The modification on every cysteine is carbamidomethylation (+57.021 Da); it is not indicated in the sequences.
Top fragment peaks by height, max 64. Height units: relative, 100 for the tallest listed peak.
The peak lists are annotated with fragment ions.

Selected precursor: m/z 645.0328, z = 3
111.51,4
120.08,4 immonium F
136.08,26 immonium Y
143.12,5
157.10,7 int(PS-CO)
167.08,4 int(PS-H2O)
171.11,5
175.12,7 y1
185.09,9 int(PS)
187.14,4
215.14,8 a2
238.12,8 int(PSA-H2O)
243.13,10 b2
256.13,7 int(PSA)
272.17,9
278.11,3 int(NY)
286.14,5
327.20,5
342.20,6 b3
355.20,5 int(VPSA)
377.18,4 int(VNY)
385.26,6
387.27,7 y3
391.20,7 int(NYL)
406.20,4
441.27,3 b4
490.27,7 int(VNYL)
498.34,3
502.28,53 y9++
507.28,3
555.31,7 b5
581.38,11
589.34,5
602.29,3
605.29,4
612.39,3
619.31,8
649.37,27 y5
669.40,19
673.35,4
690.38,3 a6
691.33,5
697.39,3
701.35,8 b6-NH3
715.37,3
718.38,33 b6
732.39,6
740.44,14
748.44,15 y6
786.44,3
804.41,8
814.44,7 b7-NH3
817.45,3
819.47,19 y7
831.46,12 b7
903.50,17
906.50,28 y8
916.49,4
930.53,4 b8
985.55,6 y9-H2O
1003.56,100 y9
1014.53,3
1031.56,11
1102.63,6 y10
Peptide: IEVVNYLVPSAVFDIVR, very strong
Mods: none
Precursor mass error: +2.3 ppm
Backbone bonds with an ion: 13 of 16
Protein: Band 7 domain-containing protein (erlin2, A0A8D3BEA5)
Location: 89-105
Order not shown by the fragments: I1-E2, F13-D14, I15-V16
Looks chimeric with: VADLYELVQYAGNIIPR/3 at m/z 645.35, with b2 171.11, y2 272.17, b3 286.14, y3 385.26, y4 498.34, y5 612.39, y6 669.40, b6 691.33, y7 740.44, b7 804.41, y8 903.50, y9 1031.56

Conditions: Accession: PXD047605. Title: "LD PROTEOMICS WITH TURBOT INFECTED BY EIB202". Taxonomy: Scophthalmus maximus. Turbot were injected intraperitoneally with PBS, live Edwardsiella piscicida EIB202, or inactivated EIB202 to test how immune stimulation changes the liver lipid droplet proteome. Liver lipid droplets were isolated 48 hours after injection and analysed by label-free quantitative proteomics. Experimental condition: material: liver lipid droplets; time: 48 hours post-injection; treatment: PBS injection (control). The proteins were cleaved with trypsin. Instrument: Q Exactive HF, HCD.